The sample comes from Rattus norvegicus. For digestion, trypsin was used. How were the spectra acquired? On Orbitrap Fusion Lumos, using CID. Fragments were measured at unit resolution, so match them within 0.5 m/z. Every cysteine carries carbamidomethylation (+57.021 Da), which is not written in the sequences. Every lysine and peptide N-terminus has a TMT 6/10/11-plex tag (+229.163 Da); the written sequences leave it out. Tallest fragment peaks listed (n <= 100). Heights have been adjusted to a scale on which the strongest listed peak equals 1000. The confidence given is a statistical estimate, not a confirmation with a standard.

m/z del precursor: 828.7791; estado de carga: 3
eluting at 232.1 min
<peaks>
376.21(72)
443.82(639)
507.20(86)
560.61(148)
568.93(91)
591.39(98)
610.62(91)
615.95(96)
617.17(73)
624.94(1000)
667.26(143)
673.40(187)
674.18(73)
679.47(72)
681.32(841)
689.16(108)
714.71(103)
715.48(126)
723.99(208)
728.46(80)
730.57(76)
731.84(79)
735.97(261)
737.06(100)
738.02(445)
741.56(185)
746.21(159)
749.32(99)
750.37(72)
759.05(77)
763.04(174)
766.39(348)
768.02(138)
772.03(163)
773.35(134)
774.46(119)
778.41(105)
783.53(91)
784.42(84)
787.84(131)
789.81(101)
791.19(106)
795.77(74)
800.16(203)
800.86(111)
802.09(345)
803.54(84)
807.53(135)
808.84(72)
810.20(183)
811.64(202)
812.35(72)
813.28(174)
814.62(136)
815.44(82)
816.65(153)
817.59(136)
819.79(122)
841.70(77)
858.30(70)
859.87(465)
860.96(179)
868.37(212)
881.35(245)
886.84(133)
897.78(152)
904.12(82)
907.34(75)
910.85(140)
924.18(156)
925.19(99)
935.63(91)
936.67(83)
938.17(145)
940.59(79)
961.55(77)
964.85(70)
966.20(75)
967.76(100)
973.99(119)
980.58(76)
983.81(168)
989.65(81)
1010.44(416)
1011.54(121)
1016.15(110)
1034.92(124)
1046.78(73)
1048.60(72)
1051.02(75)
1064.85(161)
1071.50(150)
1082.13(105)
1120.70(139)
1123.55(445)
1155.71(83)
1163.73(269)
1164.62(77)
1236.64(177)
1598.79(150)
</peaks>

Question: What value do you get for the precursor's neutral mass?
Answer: M = (m/z − 1.00728) × 3 = 2483.315 Da.

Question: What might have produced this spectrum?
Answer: IKADYAQLLEDMQNAFR, 99%

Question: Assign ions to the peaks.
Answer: [(624.94, "b7++"), (681.32, "b8++"), (443.82, "b4++"), (859.87, "b11++"), (1123.55, "y9"), (738.02, "b9++"), (1010.44, "y8"), (766.39, "y6"), (881.35, "y7"), (800.16, "y13++"), (1236.64, "y10"), (1071.50, "y16++"), (1598.79, "y13"), (1120.70, "b6"), (1011.54, "y8 isotope"), (1082.13, "b15++"), (749.32, "y6-NH3"), (507.20, "y4"), (1155.71, "b16++"), (989.65, "b13++"), (980.58, "b13-H2O++"), (1046.78, "b14++"), (376.21, "y3-NH3")]

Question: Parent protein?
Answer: V-type proton ATPase catalytic subunit A (Atp6v1a, A0A1W2Q641), residues 643 to 659.